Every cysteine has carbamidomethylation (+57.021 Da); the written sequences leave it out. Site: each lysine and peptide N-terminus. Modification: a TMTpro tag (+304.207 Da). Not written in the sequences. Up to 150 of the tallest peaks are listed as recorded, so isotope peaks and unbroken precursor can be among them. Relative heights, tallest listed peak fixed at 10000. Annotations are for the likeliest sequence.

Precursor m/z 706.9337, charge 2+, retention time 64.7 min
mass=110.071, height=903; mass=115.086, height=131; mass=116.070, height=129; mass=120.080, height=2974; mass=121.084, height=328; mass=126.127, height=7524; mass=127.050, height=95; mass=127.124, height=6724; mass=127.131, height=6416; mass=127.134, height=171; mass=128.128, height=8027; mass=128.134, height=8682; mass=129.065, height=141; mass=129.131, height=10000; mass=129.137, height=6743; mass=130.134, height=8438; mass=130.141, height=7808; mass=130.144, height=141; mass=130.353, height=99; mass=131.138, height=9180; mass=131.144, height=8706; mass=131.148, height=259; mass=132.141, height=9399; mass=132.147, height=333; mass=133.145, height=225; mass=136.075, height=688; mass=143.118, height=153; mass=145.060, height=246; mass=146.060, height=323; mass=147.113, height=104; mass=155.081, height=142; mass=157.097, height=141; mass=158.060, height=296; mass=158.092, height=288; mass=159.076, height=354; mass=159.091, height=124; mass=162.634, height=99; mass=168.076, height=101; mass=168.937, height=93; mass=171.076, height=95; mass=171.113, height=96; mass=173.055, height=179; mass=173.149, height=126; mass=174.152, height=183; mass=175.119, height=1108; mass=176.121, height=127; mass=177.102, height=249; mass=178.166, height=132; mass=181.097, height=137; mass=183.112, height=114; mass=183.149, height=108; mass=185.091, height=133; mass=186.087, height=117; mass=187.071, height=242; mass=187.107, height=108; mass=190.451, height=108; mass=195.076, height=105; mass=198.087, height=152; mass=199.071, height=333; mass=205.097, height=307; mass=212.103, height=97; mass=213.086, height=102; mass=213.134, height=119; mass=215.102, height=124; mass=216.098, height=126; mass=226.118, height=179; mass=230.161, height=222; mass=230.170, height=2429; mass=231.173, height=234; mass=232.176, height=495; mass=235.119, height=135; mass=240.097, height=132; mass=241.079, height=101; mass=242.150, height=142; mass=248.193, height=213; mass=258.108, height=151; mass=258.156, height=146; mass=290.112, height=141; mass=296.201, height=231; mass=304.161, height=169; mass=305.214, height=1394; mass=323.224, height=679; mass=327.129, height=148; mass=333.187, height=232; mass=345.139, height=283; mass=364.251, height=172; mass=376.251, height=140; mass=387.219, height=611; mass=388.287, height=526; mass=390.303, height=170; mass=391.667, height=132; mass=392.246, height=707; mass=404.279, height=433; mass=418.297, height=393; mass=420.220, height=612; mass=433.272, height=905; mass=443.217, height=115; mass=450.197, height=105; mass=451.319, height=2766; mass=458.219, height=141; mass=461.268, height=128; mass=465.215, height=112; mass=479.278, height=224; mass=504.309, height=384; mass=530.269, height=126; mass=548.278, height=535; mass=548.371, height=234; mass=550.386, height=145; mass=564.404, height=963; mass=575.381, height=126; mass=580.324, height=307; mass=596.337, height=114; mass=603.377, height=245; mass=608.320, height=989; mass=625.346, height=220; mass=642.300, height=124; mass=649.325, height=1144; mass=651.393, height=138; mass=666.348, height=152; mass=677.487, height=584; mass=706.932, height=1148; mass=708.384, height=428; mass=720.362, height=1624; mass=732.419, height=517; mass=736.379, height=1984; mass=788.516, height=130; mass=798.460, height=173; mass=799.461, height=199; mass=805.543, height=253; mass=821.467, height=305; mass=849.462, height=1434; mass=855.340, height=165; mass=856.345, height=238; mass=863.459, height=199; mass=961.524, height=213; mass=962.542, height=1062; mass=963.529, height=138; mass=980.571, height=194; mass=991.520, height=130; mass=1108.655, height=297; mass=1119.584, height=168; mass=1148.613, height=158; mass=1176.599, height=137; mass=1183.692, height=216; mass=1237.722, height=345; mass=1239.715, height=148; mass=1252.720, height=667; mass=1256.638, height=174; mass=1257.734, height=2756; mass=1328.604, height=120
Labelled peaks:
451.319  y1 +K
564.404  y2 +L
677.487  y3 +L
805.543  y4 +Q
392.246  b1 +S
479.278  b2 +S
608.320  b3 +E
736.379  b4 +Q
849.462  b5 +L
962.542  b6 +L
788.516  y4-NH3
461.268  b2-H2O
364.251  a1
580.324  a3
708.384  a4
821.467  a5
706.932  precursor(2+)
327.129  SEQ-H2O internal
345.139  SEQ internal
305.214  whole tag
126.127  reporter ion
127.124  reporter ion
127.131  reporter ion
127.134  reporter ion
128.128  reporter ion
128.134  reporter ion
129.131  reporter ion
129.137  reporter ion
130.134  reporter ion
130.141  reporter ion
130.144  reporter ion
131.138  reporter ion
131.144  reporter ion
131.148  reporter ion
132.141  reporter ion
132.147  reporter ion
133.145  reporter ion
Best hit: SSEQLLK - near certain, 99%
Monoisotopic mass: 1411.8532 Da; Error: -0.2 ppm; Matched intensity: 76%; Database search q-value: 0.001; Organism: Mus musculus; Order not fixed by the main ion series: none

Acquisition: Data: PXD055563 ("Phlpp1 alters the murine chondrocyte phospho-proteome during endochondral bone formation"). Sample source (organism): Mus musculus. Proteolysis was carried out with trypsin. Instrument used: Orbitrap Fusion Lumos.